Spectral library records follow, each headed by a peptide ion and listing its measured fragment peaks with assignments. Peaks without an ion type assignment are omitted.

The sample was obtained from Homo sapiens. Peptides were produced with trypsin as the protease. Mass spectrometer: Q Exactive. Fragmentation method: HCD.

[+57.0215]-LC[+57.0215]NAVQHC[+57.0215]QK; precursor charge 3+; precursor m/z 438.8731
101.0711 <67> <imm. Q>
110.0713 <103> <imm. H>
129.1023 <142> <y1-H2O>
130.0865 <44> <y1-NH3>
133.0431 <104> <imm. C(cam)>
143.1180 <999> <a1>
147.1128 <81> <y1>
158.0926 <57> <int(NA-CO)>
186.0874 <46> <int(NA)>
275.0814 <71> <int(C[+57.0215]N)>
298.0970 <29> <int(HC[+57.0215])>
346.1184 <82> <int(C[+57.0215]NA)>
435.2016 <68> <y3>
445.1880 <37> <b3>
516.2250 <53> <b4>
572.2599 <97> <y4>
572.7521 <34> <y9 2+>
573.2542 <42> <y9 2+ M+1>
683.2946 <54> <y5-NH3>
700.3281 <68> <y5>
799.3945 <44> <y6>
Confidence: 90%